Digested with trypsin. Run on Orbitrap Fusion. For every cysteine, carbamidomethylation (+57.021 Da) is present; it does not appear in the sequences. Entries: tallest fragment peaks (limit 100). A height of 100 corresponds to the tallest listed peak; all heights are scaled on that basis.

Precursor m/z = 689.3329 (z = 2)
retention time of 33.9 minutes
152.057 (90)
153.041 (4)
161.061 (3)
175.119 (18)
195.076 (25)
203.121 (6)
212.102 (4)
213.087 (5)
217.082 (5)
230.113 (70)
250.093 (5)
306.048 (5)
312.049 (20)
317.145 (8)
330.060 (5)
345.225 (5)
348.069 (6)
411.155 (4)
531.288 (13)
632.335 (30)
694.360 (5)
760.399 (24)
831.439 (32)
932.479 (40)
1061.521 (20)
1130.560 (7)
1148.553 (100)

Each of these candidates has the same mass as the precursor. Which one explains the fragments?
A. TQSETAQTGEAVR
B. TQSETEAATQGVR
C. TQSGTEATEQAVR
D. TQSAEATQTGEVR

Candidate A. Matched b and y ion counts: 11 for A, 7 for B, 6 for C and 5 for D.

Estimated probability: 0.99
Peak annotations:
175.12,y1
345.23,y3
531.29,y5
632.34,y6
760.40,y7
831.44,y8
932.48,y9
1061.52,y10
1148.55,y11
230.11,b2
317.15,b3
212.10,b2-H2O
213.09,b2-NH3
217.08,int. SE